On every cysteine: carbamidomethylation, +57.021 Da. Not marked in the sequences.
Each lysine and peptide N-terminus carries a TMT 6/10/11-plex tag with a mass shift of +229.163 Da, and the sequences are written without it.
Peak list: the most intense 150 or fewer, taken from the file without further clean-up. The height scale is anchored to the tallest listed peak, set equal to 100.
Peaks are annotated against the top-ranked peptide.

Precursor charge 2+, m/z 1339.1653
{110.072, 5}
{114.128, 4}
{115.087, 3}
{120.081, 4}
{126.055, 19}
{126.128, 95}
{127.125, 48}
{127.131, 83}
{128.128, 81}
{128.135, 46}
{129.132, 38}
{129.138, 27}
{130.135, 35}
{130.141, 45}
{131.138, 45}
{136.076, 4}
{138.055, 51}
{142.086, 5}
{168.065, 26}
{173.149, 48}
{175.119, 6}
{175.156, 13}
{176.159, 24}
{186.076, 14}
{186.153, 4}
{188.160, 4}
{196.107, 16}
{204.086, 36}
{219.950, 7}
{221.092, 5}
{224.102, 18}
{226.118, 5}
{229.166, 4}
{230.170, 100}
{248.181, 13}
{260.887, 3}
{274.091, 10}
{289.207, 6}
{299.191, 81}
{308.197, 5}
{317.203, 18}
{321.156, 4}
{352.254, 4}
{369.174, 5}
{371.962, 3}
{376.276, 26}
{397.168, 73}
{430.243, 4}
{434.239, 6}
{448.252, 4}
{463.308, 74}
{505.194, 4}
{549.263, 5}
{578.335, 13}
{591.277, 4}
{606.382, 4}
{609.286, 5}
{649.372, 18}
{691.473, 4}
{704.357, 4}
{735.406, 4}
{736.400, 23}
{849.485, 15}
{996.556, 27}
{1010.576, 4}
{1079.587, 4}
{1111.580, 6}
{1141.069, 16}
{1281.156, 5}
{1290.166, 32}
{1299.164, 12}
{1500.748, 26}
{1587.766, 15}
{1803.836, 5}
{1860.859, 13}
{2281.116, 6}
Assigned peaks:
| m/z | ion |
|---|---|
| 120.081 | F immonium |
| 126.128 | reporter |
| 127.125 | reporter |
| 127.131 | reporter |
| 128.128 | reporter |
| 128.135 | reporter |
| 129.132 | reporter |
| 129.138 | reporter |
| 130.135 | reporter |
| 130.141 | reporter |
| 131.138 | reporter |
| 136.076 | Y immonium |
| 230.170 | intact tag |
| 308.197 | int. PPL |
| 369.174 | a1 |
| 376.276 | y1 |
| 397.168 | b1 |
| 463.308 | y2 |
| 505.194 | int. PYED |
| 578.335 | y3 |
| 591.277 | b3 |
| 606.382 | b4-H3PO4 |
| 649.372 | y4 |
| 704.357 | b4 |
| 736.400 | y5 |
| 849.485 | y6 |
| 996.556 | y7 |
| 1079.587 | b9-H3PO4 |
| 1111.580 | y8 |
| 1141.069 | y19++ |
| 1290.166 | prec-H3PO4++ |
| 1500.748 | y11 |
| 1587.766 | y12 |
| 1803.836 | y14 |
| 1860.859 | y15 |
| 2281.116 | y19 |
Hits:
* S(ph)PPLLGSESPYEDFLSADSK (0.99)
Modifications: phosphorylation on S1 | Share of listed intensity explained: 68% | Cleavages seen: 15 of 19 | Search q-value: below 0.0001 | From protein: Microtubule-associated protein 1B (Map1b, P14873) | Position in protein: 1395-1414 | Precursor neutral mass: 2676.316 Da | Order taken from the database: S7-E8, P10-E12

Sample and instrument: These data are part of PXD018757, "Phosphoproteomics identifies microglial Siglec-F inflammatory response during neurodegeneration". In terms of species, the sample is from Mus musculus. Experimental condition: method: TMT labelled, phosphopeptide enrichment, LC-MS/MS. Proteins were subjected to digestion with trypsin. The experiment used HCD for fragmentation.